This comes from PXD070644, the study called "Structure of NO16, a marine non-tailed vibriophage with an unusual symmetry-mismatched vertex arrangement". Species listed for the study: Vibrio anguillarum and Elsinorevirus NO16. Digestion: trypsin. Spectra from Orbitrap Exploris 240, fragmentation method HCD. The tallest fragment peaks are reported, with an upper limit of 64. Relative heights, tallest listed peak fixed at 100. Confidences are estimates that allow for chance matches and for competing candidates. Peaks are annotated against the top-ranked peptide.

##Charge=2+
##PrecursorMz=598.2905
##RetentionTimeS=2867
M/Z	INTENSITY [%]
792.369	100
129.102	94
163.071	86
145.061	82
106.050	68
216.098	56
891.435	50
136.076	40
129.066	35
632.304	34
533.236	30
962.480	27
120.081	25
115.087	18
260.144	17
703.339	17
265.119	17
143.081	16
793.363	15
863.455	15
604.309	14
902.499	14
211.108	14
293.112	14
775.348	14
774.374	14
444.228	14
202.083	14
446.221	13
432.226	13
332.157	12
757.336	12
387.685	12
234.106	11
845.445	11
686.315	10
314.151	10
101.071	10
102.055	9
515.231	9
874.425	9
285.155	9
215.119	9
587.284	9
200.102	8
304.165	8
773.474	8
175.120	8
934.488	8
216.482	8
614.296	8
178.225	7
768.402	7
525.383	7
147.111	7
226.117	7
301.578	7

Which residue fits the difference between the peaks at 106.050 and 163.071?
A difference of 57.021 is observed; it matches glycine (G), residue mass 57.021.

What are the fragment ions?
{"y1 +S": 106.050, "y2 +G": 163.071, "y3 +A": 234.106, "b2 +KM": 260.144, "b4 +PS": 444.228, "b7 +FSN": 792.369, "b8 +V": 891.435, "b8(2+)": 446.221, "b9 +A": 962.480, "y2-18": 145.061, "y3-18": 216.098, "y7-18": 587.284, "b7-18": 774.374, "b7-17": 775.348, "b7-18(2+)": 387.685, "b8-17": 874.425, "a9": 934.488, "AG-28 internal": 101.071, "AA-28 internal": 115.087, "AG internal": 129.066, "AA internal": 143.081, "AAG internal": 200.102, "SN internal": 202.083, "NVA internal": 285.155, "PSFSN internal": 533.236, "PSFSNV internal": 632.304, "imm F": 120.081}

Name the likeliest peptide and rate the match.
KMPSFSNVAAGS
P(correct): 99%